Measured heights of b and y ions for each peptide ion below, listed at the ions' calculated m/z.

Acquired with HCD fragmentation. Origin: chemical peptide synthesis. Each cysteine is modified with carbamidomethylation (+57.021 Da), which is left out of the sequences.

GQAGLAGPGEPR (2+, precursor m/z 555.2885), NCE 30
175.119 2 y1
186.087 46 b2
257.124 16 b3
272.172 32 y2
314.146 7 b4
398.719 2 y8^2
401.214 2 y3
427.230 10 b5
458.236 2 y4
462.749 1 y10^2
498.267 7 b6
555.289 69 y5
612.310 100 y6
683.347 96 y7
796.431 15 y8
838.405 1 b10
853.453 54 y9
924.490 50 y10

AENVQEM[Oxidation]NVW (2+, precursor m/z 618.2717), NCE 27
201.087 20 b2
205.097 100 y1
304.166 9 y2
315.130 26 b3
414.198 20 b4
542.257 10 b5
671.299 10 b6
818.335 12 b7
822.345 3 y6
932.378 26 b8
1031.446 47 b9

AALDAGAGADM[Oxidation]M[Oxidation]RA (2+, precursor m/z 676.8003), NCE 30
143.081 39 b2
256.166 17 b3
371.193 24 b4
427.678 10 y8^2
491.708 16 y10^2
499.251 13 b6
540.227 8 y4
549.221 9 y11^2
605.763 21 y12^2
632.276 4 b13^2
641.282 4 y13^2
655.254 6 y5
726.291 41 y6
783.312 14 y7
854.349 100 y8
911.371 8 y9
982.408 52 y10
1097.435 45 y11
1210.519 9 y12

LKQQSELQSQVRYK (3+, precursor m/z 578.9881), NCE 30
147.113 20 y1
242.186 30 b2
370.245 13 b3
390.722 10 y6^2
414.235 3 b7^2
454.751 7 y7^2
466.277 10 y3
511.293 10 y8^2
565.346 17 y4
575.814 7 y9^2
585.336 3 b5
619.330 20 y10^2
683.360 30 y11^2
693.404 13 y5
714.378 20 b6
747.389 100 y12^2
780.436 53 y6
811.436 13 y13^2
827.462 7 b7
908.495 17 y7
1021.579 7 y8
1237.654 7 y10

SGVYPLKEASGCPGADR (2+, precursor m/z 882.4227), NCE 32
145.061 1 b2
175.119 16 y1
244.129 52 b3
290.146 1 y2
361.183 1 y3
407.193 7 b4
504.245 9 b5
515.257 20 y5
574.262 29 y11^2
617.329 4 b6
630.804 7 y12^2
675.288 5 y6
679.330 83 y13^2
732.309 17 y7
760.862 43 y14^2
810.396 1 y15^2
819.341 28 y8
838.907 4 y16^2
874.467 7 b8
890.378 50 y9
945.504 4 b9
1019.421 71 y10
1032.536 1 b10
1147.516 40 y11
1249.588 2 b12
1260.600 19 y12
1357.653 100 y13
1520.716 8 y14
1589.726 3 b16

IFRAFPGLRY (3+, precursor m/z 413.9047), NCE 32
182.081 4 y1
209.134 2 b3^2
261.160 2 b2
303.174 29 y5^2
338.182 3 y2
417.261 20 b3
451.266 11 y3
488.298 19 b4
490.277 13 y8^2
508.288 83 y4
563.811 100 y9^2
605.341 94 y5
635.366 34 b5
752.409 4 y6
789.441 4 b7
823.446 11 y7